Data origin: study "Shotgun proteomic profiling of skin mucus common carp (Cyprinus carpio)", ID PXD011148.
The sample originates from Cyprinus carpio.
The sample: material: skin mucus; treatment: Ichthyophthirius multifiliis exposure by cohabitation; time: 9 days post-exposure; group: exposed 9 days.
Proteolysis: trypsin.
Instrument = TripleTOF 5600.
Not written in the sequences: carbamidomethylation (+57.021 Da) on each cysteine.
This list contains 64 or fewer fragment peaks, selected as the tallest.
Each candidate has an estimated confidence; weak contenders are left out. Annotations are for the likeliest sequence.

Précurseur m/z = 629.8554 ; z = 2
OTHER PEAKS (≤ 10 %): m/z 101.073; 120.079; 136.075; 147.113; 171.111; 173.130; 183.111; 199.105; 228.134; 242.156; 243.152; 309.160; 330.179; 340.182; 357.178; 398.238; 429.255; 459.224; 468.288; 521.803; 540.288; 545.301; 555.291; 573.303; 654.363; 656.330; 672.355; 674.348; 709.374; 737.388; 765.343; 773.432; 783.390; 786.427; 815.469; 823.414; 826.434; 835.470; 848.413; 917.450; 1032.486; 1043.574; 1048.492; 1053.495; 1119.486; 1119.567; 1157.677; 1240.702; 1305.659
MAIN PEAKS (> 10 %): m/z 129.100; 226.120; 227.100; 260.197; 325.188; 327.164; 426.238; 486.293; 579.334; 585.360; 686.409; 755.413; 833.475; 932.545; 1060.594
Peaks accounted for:
ion	m/z
y1 +K	147.113
y2 +I	260.197
y4 +PE	486.293
y5 +V	585.360
y6 +T	686.409
y7 +F	833.475
y8 +V	932.545
y9 +Q	1060.594
y10++ +P	579.334
b2 +TP	199.105
b3 +Q	327.164
b4 +V	426.238
b5 +F	573.303
b6 +T	674.348
b7 +V	773.432
y4-H2O	468.288
y7-H2O	815.469
y9-NH3	1043.574
y9-H2O++	521.803
b3-H2O	309.160
b5-H2O	555.291
b6-H2O	656.330
b7-H2O	755.413
a2	171.111
a4	398.238
int PQ	226.120
int PE	227.100
int QV	228.134
int PQV	325.188
F immonium	120.079
First choice: TPQVFTVPEIK
ID confidence: 99%
Modifications: none
Calculated monoisotopic mass: 1257.6969 Da
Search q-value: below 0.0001
Order not fixed by the main ion series: P8-E9